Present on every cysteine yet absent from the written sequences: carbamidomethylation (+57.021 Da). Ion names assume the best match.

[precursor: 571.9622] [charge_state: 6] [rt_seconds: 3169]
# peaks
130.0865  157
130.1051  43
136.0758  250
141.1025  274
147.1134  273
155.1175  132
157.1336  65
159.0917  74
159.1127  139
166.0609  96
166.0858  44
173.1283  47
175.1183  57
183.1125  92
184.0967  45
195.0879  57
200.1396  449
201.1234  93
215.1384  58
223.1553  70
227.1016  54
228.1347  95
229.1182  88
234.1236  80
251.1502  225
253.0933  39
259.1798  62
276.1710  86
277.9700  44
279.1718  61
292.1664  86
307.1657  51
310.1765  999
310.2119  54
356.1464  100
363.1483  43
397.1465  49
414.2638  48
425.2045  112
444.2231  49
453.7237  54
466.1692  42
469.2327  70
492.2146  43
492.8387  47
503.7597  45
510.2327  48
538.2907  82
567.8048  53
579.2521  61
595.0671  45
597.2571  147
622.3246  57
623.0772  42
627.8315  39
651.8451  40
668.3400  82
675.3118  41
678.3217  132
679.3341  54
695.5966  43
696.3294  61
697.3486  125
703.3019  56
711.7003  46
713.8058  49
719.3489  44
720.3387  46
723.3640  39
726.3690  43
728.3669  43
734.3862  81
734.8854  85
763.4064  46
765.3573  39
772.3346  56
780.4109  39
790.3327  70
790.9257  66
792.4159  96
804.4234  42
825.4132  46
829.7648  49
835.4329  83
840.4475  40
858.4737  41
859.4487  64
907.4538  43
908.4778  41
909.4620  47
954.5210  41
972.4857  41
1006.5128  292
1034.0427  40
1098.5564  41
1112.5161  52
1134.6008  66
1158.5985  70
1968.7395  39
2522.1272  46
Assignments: 130.0865: y1-NH3 | 136.0758: imm. Y | 147.1134: y1 | 159.0917: imm. W | 195.0879: int. HG | 200.1396: a2 | 201.1234: int. VE-CO | 223.1553: int. IH-CO | 227.1016: int. PE | 228.1347: b2 | 229.1182: int. VE | 251.1502: int. IH | 276.1710: int. FK | 292.1664: y2-H2O | 310.1765: y2 | 356.1464: int. PEE | 397.1465: int. HGSD | 425.2045: y3 | 453.7237: b9-NH3++ | 469.2327: int. PEEL | 503.7597: y8++ | 538.2907: y4 | 567.8048: y9++ | 622.3246: b6 | 719.3489: b7-H2O | 720.3387: b7-NH3 | 734.3862: y11++ | 734.8854: y11++ isotope | 763.4064: y18+++ | 780.4109: y6 | 790.9257: y12++ | 792.4159: y19+++ | 835.4329: y20+++ | 859.4487: y13++ | 909.4620: y7 | 1006.5128: y8 | 1134.6008: y9
Ranked matches:
* NIIHGSDSVESAEKEIHLWFKPEELIDYK: very strong
Elemental formula: C156H236N38O49 | Residues whose order the peaks leave open: N1-I2, I3-S6, D7-V9, A12-I16, W19-F20, E24-L25

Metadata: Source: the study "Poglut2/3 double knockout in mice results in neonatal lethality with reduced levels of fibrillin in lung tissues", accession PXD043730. This sample is of Mus musculus origin. Enzyme used for proteolysis: trypsin. Fragmentation by HCD; spectra measured on Q Exactive.